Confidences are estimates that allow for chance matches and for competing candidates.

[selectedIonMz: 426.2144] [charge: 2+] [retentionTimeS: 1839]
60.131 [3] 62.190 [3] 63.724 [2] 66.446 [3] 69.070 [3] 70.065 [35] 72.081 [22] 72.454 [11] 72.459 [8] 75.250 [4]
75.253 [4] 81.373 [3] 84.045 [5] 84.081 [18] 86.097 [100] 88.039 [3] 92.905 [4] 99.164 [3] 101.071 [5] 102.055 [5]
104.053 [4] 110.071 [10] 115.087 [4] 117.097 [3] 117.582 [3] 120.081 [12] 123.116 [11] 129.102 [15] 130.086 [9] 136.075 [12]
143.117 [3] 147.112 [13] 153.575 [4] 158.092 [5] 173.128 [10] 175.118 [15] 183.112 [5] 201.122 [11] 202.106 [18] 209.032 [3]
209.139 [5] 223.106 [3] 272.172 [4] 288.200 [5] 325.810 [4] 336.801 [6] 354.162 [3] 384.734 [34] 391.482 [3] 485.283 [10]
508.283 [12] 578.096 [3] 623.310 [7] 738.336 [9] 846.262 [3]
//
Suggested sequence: IDDGYLR
Certainty: 0.98
Lower-ranked matches: none
Share of listed intensity explained: 34% | Cleavages seen: 5 of 6 | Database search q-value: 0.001 | Protein's organism: Nitrospira moscoviensis | Neutral mass: 850.414 Da
Ion assignments:
86.097,L/I immonium
88.039,D immonium
136.075,Y immonium
158.092,y1-NH3
175.118,y1
201.122,a2
288.200,y2
508.283,y4
623.310,y5
738.336,y6

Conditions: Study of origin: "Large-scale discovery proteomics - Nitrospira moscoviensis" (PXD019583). Sample organism: Nitrospira moscoviensis. The sample: run type: fraction series; strain: M-1; genome: NZ_CP011801.1; material: cells; medium: NOB mineral salts medium with nitrite; setting: membrane bioreactor, steady state; extract: soluble protein fraction, high pH reversed-phase fractionated; fraction: high pH fraction 2. Proteins were subjected to digestion with trypsin. Instrument of acquisition: Q Exactive.